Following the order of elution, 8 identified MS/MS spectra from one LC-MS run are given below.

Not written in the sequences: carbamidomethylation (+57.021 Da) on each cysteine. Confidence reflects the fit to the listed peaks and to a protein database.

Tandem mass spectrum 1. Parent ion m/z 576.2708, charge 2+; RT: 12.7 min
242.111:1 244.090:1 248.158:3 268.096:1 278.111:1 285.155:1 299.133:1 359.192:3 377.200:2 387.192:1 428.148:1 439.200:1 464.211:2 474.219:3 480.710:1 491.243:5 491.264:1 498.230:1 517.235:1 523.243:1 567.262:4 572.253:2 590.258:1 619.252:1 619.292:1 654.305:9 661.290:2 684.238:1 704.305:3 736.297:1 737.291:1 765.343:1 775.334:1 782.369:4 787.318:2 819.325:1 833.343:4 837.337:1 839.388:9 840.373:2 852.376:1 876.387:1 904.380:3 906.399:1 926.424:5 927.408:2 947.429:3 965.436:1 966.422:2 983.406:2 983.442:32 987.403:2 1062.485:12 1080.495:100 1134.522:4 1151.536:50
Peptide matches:
* APGSGQYNETK (high)
Modified residues: none; Protein: Lipoyl synthase (lipA, B8GW82); Precursor neutral mass: 1150.527 Da; Residues whose order the peaks leave open: T10-K11
Fragment annotation:
y_10: 1080.495
precursor: 1151.536
y_9: 983.442
y_10-H2O: 1062.485
y_5: 654.305
y_7: 839.388
y_8: 926.424
y_4: 491.243
y_6: 782.369
precursor-H2O++: 567.262
y_2: 248.158
b_9: 904.380
y_3-H2O: 359.192
y_4-NH3: 474.219
y_3: 377.200
y_9-NH3: 966.422
b_7: 661.290
b_10-H2O: 987.403
b_6: 498.230
YN internal: 278.111
b_8: 775.334
PGS internal: 242.111
a_9: 876.387
PGSG internal: 299.133
y_9-H2O: 965.436
PGSGQY internal: 590.258
y_6-NH3: 765.343

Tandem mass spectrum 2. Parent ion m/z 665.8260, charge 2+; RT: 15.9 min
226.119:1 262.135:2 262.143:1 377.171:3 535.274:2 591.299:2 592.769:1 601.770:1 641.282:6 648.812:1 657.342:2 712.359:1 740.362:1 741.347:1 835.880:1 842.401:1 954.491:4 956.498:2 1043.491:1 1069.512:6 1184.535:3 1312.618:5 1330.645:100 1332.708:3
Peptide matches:
* MRHSEVTLDDK (high)
Modified residues: none; Protein: 2-oxoacid ferredoxin oxidoreductase Vor (vor, A0A0H3CCR2); Precursor neutral mass: 1329.637 Da; Residues whose order the peaks leave open: M1-R2, H3-E5, T7-L8
Fragment annotation:
precursor: 1330.645
b_9: 1069.512
b_5: 641.282
b_8: 954.491
b_10: 1184.535
y_3: 377.171
y_5: 591.299
a_6: 712.359
b_6: 740.362
y_9: 1043.491
b_10++: 592.769
y_2: 262.143

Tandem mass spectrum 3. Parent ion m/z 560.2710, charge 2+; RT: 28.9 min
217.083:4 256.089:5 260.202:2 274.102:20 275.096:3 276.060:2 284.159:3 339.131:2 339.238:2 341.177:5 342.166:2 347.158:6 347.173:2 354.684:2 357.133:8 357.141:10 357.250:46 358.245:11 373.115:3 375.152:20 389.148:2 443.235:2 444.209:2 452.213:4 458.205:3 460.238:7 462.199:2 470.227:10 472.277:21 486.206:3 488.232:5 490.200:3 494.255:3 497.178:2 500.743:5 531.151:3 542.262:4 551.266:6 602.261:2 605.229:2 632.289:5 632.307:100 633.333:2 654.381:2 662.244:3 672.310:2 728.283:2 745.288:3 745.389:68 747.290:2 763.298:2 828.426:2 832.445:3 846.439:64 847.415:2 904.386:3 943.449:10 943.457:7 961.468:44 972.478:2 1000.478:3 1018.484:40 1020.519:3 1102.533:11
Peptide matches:
* TGDTLCDPLK (high)
Modified residues: only the fixed ones; Protein: Elongation factor G (fusA, B8H414); Precursor neutral mass: 1118.527 Da; Residues whose order the peaks leave open: L9-K10
Fragment annotation:
y_5: 632.307
y_6: 745.389
y_7: 846.439
y_3: 357.250
y_8: 961.468
y_9: 1018.484
y_4: 472.277
b_3: 274.102
b_4: 375.152
b_5-H2O: 470.227
b_4-H2O: 357.141
y_8-H2O: 943.457
a_5: 460.238
a_4: 347.158
precursor-H2O++: 551.266
y_9-H2O++: 500.743
b_3-H2O: 256.089
b_5: 488.232
DT internal: 217.083
DTLC internal: 490.200
b_7-H2O: 745.288
CDP internal: 373.115
y_9-H2O: 1000.478
y_7-H2O: 828.426
y_3-H2O: 339.238
LCD internal: 389.148
b_7: 763.298
y_2: 260.202

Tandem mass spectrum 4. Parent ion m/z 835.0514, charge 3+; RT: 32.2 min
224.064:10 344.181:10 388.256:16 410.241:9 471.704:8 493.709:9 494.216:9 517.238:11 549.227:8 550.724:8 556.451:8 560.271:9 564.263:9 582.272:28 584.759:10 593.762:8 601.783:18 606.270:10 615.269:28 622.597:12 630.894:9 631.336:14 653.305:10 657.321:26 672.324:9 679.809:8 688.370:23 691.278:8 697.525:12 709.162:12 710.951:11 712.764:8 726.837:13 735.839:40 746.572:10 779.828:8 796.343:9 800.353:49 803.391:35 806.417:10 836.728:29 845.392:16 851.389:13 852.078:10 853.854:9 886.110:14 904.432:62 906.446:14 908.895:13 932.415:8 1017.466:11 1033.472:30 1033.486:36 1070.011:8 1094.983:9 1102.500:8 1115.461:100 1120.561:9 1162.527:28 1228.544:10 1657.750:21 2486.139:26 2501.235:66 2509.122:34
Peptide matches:
* WANAHGM[Oxidation]TTELIEETDGDQAGIK (fairly high)
Modified residues: oxidation on M7; Protein: Peptide chain release factor 2 (prfB, B8GWM3); Precursor neutral mass: 2502.132 Da; Residues whose order the peaks leave open: W1-T9, D18-Q19, A20-K23
Fragment annotation:
b_10: 1115.461
y_9: 904.432
b_14++: 800.353
b_13++: 735.839
y_10: 1033.486
y_8: 803.391
y_11: 1162.527
y_7: 688.370
y_4: 388.256
y_6: 631.336
b_13-H2O++: 726.837
y_10++: 517.238
b_11-NH3++: 606.270
b_11: 1228.544
TEL internal: 344.181
b_9++: 493.709
b_10-H2O++: 549.227

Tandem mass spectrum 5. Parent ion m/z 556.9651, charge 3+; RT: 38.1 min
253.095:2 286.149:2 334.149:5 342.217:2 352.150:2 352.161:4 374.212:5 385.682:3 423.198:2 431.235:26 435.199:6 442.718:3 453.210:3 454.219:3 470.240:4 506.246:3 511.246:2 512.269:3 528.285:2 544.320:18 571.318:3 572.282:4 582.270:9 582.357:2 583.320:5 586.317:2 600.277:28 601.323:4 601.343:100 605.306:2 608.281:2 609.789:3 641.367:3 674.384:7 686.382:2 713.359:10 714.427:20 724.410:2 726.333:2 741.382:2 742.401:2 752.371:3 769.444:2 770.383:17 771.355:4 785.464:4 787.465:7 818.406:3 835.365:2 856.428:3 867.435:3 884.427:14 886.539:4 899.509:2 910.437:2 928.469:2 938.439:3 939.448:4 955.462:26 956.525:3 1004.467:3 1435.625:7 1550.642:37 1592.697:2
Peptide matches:
* HDVTFIGNAIGLGAAGR (high)
Modified residues: none; Protein: Lipid A 3-O-deacylase PagL (CCNA_03202, A0A0H3CBQ1); Precursor neutral mass: 1667.873 Da; Residues whose order the peaks leave open: H1-D2, A14-R17
Fragment annotation:
y_7: 601.343
b_5: 600.277
b_9: 955.462
y_5: 431.235
y_8: 714.427
y_6: 544.320
b_7: 770.383
b_8: 884.427
b_6: 713.359
b_5-H2O: 582.270
b_4-H2O: 435.199
b_3-H2O: 334.149
y_4: 374.212
a_5: 572.282
b_3: 352.161
y_9: 785.464
a_8: 856.428
b_7-H2O: 752.371
b_8++: 442.718
b_4: 453.210
y_11: 956.525
b_9-NH3: 938.439
y_10: 899.509
b_2: 253.095
y_3-NH3: 286.149
Apparently also in the isolation window: HRPDYTPHVDCGDFVVVINADKVK/5 at m/z 557.08, with b_4 506.246, y_6 674.384, y_7 787.465, y_8 886.539, b_8 1004.467, b_12 1435.625, b_13 1550.642

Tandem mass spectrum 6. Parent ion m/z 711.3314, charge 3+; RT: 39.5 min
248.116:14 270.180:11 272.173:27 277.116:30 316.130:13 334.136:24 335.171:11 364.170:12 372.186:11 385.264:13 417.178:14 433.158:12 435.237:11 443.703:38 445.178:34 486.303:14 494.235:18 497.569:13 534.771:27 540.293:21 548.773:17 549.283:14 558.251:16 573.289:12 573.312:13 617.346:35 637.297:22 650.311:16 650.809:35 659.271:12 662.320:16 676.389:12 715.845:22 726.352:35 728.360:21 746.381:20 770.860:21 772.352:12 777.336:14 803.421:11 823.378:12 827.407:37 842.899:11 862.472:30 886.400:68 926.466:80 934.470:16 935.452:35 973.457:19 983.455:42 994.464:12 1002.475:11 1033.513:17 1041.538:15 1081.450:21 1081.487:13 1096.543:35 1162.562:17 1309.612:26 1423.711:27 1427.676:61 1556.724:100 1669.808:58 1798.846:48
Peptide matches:
* EGFEIEGAHEVMGEMTLPR (high)
Modified residues: none; Protein: UDP-2,3-diacylglucosamine pyrophosphatase LpxI (lpxI, Q9A716); Precursor neutral mass: 2130.972 Da; Residues whose order the peaks leave open: E1-G2, G7-A8, V11-M12, T16-L17, P18-R19
Fragment annotation:
y_14: 1556.724
y_13: 1427.676
y_15: 1669.808
y_16: 1798.846
y_5: 617.346
b_4-H2O: 445.178
y_2: 272.173
b_3: 334.136
b_10-H2O: 1081.450
y_6: 746.381
y_17++: 973.457
y_10: 1162.562
y_9: 1033.513
b_5-H2O: 558.251
y_11++: 650.311
y_4: 486.303
EVMG internal: 417.178
b_3-H2O: 316.130
y_7: 803.421

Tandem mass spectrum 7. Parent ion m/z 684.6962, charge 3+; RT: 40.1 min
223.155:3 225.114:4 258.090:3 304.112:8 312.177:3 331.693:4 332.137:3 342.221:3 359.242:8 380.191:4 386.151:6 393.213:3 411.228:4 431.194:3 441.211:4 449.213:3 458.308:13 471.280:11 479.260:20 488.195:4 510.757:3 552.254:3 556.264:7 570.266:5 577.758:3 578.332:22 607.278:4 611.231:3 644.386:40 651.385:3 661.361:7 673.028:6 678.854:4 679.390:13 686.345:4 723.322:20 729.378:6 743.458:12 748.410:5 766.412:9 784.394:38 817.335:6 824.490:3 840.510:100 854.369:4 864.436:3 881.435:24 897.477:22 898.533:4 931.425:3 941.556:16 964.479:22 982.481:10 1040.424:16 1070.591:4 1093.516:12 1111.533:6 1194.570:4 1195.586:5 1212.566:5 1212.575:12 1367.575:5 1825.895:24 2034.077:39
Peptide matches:
* HLEVVTSDTETPVWVALR (high)
Modified residues: none; Protein: Serine acetyltransferase (CCNA_02734, A0A0H3CBB9); Precursor neutral mass: 2051.067 Da; Residues whose order the peaks leave open: H1-E3, A16-R18
Fragment annotation:
y_7: 840.510
y_5: 644.386
b_8: 881.435
b_5: 578.332
b_9-H2O: 964.479
b_4: 479.260
y_8: 941.556
y_4: 458.308
b_6: 679.390
b_10-H2O: 1093.516
b_11: 1212.575
y_6: 743.458
y_8++: 471.280
b_9: 982.481
b_7: 766.412
TSD internal: 304.112
y_3: 359.242
b_10++: 556.264
b_6-H2O: 661.361
b_10: 1111.533
y_13-NH3++: 729.378
b_7-H2O: 748.410
b_3: 380.191
y_12-NH3++: 678.854
y_9: 1070.591
b_11-H2O: 1194.570
a_2: 223.155
a_6: 651.385
Apparently also in the isolation window: SHPCQIMADILTIEEHR/3 at m/z 684.00, with y_2 312.177, y_4 570.266, b_6 723.322, y_6 784.394, b_7 854.369, y_7 897.477, b_9 1040.424, y_15 1825.895

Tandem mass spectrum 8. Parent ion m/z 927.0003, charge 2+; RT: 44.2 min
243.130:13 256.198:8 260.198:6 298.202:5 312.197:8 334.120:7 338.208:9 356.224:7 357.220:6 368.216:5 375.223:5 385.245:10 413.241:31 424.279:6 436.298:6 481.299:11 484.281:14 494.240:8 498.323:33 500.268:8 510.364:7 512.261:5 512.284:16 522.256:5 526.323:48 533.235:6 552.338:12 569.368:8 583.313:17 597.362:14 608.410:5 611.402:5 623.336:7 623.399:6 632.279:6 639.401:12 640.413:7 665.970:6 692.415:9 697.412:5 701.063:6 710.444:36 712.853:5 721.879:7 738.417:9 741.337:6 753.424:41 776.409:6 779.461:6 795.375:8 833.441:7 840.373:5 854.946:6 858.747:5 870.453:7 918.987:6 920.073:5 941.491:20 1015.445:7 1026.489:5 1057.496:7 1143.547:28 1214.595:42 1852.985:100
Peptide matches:
* IGLELLASDGMGLAHDLK (high)
Modified residues: none; Protein: Orotidine 5'-phosphate decarboxylase (pyrF, B8GXJ5); Precursor neutral mass: 1851.986 Da; Residues whose order the peaks leave open: G2-E4, S8-D9, G10-M11, G12-L13, L17-K18
Fragment annotation:
precursor: 1852.985
b_5: 526.323
y_12: 1214.595
y_7: 753.424
b_7: 710.444
b_4: 413.241
y_11: 1143.547
y_9: 941.491
y_5: 583.313
y_4: 512.284
b_6: 639.401
a_4: 385.245
a_3: 256.198
y_17++: 870.453
y_16-NH3++: 833.441
y_2: 260.198
y_3-H2O: 357.220
y_15-H2O++: 776.409
b_8-H2O: 779.461
y_3: 375.223

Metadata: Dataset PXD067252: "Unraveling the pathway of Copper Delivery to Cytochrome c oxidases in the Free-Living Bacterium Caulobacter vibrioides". The sample was sourced from Caulobacter vibrioides NA1000. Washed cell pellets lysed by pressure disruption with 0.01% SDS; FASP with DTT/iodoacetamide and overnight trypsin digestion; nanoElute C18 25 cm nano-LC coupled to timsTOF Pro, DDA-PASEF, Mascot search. Sample conditions: strain: NA1000; material: whole cells. enzyme=trypsin. The instrument was timsTOF Pro.